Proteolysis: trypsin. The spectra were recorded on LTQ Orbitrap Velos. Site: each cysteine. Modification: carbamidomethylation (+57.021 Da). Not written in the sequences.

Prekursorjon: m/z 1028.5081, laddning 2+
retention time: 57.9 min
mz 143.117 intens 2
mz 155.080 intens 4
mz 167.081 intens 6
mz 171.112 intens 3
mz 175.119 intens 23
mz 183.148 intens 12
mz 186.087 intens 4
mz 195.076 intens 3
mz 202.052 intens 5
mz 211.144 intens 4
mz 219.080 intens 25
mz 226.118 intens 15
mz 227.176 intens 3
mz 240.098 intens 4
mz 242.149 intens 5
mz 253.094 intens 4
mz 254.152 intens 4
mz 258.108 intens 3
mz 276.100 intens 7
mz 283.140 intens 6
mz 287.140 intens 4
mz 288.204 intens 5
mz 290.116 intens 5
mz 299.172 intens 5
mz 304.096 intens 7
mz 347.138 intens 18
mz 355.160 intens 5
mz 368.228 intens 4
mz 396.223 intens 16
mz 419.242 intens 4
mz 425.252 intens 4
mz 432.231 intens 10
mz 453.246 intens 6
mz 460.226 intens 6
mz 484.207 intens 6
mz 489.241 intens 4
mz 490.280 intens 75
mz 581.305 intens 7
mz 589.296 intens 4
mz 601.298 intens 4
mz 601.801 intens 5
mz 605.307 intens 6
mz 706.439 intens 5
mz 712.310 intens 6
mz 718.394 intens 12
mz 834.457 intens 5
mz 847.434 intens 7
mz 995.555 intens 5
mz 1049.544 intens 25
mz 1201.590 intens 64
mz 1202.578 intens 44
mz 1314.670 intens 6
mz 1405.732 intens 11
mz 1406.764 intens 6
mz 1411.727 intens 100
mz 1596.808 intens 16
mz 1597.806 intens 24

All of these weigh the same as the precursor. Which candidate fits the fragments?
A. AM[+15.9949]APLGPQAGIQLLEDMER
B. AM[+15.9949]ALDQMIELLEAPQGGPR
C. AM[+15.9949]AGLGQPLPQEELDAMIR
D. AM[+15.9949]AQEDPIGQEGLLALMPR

C, peptide AM[+15.9949]AGLGQPLPQEELDAMIR.

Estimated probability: 90%
Interpreted peaks: int. GL-28 (143.117) | b2-64 (155.080) | int. GL (171.112) | y1 (175.119) | int. PL-28 (183.148) | int. GQ (186.087) | int. PL (211.144) | b2 (219.080) | b3-64 (226.118) | int. QE-18 (240.098) | int. AGL (242.149) | int. QE (258.108) | int. M[+15.9949]AG (276.100) | b4-64 (283.140) | y2 (288.204) | b3 (290.116) | int. LGQ (299.172) | b4 (347.138) | int. PQE (355.160) | b5-64 (396.223) | y3 (419.242) | a5 (432.231) | b6-64 (453.246) | b5 (460.226) | int. PQEE (484.207) | y4 (490.280) | b7-64 (581.305) | y10^2 (601.298) | y10^2+i (601.801) | y5 (605.307) | int. PQEELD (712.310) | y6 (718.394) | y7 (847.434) | y10 (1201.590) | y11 (1314.670) | y12 (1411.727) | y14 (1596.808) | y14+i (1597.806)